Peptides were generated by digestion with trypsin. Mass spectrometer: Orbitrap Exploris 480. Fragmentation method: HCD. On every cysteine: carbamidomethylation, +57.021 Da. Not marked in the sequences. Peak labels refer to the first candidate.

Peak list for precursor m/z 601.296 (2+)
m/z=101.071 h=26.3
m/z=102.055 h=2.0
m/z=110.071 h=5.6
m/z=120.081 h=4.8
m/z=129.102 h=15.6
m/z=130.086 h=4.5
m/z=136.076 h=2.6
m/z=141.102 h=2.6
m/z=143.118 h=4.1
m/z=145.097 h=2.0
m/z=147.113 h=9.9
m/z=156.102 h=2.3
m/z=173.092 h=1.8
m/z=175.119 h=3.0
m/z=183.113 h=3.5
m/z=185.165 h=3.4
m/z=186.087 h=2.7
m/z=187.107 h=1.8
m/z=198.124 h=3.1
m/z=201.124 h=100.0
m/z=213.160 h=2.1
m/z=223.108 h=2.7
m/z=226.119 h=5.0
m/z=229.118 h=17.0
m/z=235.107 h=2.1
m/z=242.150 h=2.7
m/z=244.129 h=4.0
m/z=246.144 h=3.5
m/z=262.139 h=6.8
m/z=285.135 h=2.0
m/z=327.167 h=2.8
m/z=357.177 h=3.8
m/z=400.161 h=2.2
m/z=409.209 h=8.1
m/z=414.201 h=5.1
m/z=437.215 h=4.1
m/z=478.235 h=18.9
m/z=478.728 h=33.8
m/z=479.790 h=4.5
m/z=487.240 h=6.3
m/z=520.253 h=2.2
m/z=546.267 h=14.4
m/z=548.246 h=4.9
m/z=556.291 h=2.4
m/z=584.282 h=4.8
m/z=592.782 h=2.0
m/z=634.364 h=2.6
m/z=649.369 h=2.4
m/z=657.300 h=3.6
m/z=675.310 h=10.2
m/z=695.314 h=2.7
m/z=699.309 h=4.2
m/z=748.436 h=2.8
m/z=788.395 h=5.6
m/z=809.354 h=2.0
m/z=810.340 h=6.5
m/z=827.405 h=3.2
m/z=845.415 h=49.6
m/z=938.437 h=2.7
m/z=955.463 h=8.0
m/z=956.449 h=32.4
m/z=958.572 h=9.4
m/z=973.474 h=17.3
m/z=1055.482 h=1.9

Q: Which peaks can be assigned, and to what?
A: 147.11 is y_1, 262.14 is y_2, 409.21 is y_3, 546.27 is y_4, 675.31 is y_5, 788.40 is y_6, 845.42 is y_7, 973.47 is y_8, 487.24 is y_8++, 229.12 is b_2, 357.18 is b_3, 414.20 is b_4, 1055.48 is b_9, 129.10 is y_1-H2O, 130.09 is y_1-NH3, 244.13 is y_2-H2O, 657.30 is y_5-H2O, 827.41 is y_7-H2O, 955.46 is y_8-H2O, 956.45 is y_8-NH3, 478.24 is y_8-H2O++, 478.73 is y_8-NH3++, 201.12 is a_2, 592.78 is parent-NH3++, 186.09 is internal-QG, 242.15 is internal-IQ, 285.14 is internal-HF, 400.16 is internal-HFD, 437.22 is internal-GLEH, 101.07 is immonium Q, 102.06 is immonium E, 110.07 is immonium H, 120.08 is immonium F

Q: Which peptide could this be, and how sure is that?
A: DIQGLEHFDK (prob. 99%)

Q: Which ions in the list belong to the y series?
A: y1, y2, y3, y4, y5, y6, y7 and y8.

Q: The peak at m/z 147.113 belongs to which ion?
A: The ion at m/z 147.113 is y_1, corresponding to the last residue (K), charge 1+.